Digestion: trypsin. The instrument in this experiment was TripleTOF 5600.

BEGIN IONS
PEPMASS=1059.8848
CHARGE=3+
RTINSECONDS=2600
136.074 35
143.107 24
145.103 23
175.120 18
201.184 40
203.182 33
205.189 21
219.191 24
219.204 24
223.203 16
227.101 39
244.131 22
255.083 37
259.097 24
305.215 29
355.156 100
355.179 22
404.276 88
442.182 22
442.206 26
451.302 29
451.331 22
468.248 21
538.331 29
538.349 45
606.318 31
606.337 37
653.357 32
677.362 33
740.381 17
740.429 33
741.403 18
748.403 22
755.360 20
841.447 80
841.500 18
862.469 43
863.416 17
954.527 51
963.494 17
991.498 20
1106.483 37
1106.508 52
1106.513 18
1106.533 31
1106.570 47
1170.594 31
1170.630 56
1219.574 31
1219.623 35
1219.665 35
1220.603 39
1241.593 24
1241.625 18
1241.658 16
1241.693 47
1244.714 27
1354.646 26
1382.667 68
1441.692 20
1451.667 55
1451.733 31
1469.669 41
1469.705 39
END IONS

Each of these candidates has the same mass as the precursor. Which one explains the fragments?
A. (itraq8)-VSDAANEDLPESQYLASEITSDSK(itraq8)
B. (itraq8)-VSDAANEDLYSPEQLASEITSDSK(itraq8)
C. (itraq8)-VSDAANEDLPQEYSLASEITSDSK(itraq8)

B fits best.

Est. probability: 0.99
Assigned peaks: {"136.07": "immonium Y", "404.28": "b1", "538.35": "y2", "606.34": "b3", "748.40": "b5", "841.45": "y5", "862.47": "b6", "954.53": "y6", "991.50": "b7", "1106.53": "b8", "1170.63": "y8", "1219.62": "b9", "1241.66": "y9", "1382.67": "b10", "1451.67": "b11-H2O", "1469.71": "b11"}